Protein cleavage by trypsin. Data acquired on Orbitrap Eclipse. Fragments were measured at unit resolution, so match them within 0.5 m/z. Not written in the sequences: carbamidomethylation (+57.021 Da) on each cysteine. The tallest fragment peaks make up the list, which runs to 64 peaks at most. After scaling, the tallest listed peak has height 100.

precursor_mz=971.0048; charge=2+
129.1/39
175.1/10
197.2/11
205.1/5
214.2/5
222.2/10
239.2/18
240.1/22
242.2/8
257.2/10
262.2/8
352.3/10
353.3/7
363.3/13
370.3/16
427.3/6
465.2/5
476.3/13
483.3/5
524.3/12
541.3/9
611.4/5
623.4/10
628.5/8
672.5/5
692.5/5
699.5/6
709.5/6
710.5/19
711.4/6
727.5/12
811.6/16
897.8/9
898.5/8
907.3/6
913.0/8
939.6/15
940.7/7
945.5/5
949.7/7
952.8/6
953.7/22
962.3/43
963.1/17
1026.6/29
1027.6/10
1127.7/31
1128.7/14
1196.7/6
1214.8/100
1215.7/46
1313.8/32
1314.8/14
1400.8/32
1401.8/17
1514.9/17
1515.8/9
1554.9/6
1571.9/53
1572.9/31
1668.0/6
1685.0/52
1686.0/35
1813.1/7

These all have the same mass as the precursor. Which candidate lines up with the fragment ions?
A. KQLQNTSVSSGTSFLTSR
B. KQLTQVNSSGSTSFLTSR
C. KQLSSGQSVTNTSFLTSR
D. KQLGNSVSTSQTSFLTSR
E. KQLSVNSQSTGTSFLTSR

D, sequence KQLGNSVSTSQTSFLTSR.

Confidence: 99%
Peak assignments: y1 at 175.1 | b2-H2O at 239.2 | b2-NH3 at 240.1 | b2 at 257.2 | y2 at 262.2 | b3-H2O at 352.3 | y3 at 363.3 | b3 at 370.3 | b4 at 427.3 | y4 at 476.3 | b5-NH3 at 524.3 | b5 at 541.3 | b6-NH3 at 611.4 | y5 at 623.4 | b6 at 628.5 | y6-H2O at 692.5 | a7 at 699.5 | b7-H2O at 709.5 | y6 or b7-NH3 at 710.5 | b7 at 727.5 | y7 at 811.6 | y17^2 at 907.3 | y8 at 939.6 | y8+i at 940.7 | parent-H2O^2 at 962.3 | y9 at 1026.6 | y9+i at 1027.6 | y10 at 1127.7 | y10+i at 1128.7 | y11-H2O at 1196.7 | y11 at 1214.8 | y11+i at 1215.7 | y12 at 1313.8 | y12+i at 1314.8 | y13 at 1400.8 | y13+i at 1401.8 | y14 at 1514.9 | y14+i at 1515.8 | y15-NH3 at 1554.9 | y15 at 1571.9 | y15+i at 1572.9 | y16-NH3 at 1668.0 | y16 at 1685.0 | y16+i at 1686.0 | y17 at 1813.1